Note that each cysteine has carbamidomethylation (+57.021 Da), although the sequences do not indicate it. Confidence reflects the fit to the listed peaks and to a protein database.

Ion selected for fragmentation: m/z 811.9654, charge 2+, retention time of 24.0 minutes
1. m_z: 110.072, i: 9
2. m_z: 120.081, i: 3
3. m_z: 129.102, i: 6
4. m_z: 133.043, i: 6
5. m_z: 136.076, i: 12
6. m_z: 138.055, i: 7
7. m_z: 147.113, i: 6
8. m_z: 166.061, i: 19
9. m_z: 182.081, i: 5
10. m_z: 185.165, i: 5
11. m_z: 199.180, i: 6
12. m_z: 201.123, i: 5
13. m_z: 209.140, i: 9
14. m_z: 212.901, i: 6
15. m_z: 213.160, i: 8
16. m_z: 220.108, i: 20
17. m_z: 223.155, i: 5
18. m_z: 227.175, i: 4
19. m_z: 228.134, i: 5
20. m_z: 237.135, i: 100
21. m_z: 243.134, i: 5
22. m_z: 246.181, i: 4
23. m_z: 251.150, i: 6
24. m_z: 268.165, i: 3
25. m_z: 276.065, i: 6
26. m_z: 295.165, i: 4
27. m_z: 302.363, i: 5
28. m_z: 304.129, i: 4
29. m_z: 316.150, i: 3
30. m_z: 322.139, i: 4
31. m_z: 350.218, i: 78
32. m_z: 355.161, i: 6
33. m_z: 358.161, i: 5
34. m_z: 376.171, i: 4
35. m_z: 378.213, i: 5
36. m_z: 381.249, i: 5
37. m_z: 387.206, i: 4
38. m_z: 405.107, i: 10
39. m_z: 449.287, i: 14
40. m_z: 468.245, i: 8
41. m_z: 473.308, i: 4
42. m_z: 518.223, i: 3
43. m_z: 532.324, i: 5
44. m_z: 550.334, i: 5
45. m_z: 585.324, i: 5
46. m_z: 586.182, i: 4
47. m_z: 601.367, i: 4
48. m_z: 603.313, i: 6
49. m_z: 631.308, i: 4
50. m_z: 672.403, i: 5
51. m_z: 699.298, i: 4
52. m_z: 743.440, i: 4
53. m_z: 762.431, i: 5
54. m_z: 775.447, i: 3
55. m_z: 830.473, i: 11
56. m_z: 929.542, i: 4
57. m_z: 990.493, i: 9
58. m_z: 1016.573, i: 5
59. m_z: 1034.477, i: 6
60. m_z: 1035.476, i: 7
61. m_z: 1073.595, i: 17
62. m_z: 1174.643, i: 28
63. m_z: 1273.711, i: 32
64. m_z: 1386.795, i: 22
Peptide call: VHIVTGSVSAAQNIVK
Match confidence: 99%
Theoretical neutral mass: 1621.9152 Da
Precursor error: +0.7 ppm
Share of listed intensity explained: 66%
Source protein: Cell division protein FtsA (ftsA, A0AAN5P865)
Species: Legionella pneumophila
Assignments:
147.113 → y1 +K
246.181 → y2 +V
473.308 → y4 +NI
601.367 → y5 +Q
672.403 → y6 +A
743.440 → y7 +A
830.473 → y8 +S
929.542 → y9 +V
1016.573 → y10 +S
1073.595 → y11 +G
1174.643 → y12 +T
1273.711 → y13 +V
1386.795 → y14 +I
762.431 → y15^2 +H
237.135 → b2 +VH
350.218 → b3 +I
449.287 → b4 +V
550.334 → b5 +T
129.102 → y1-H2O
532.324 → b5-H2O
775.447 → b8-H2O
209.140 → a2
185.165 → int. IV-CO
201.123 → int. VT
213.160 → int. IV
223.155 → int. HI-CO
228.134 → int. NI
251.150 → int. HI
110.072 → imm. H

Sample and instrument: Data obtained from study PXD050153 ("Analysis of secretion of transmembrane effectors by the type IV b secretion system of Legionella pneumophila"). The specimen is from Legionella pneumophila. Cleaved with trypsin. Run on Q Exactive, fragmented with HCD.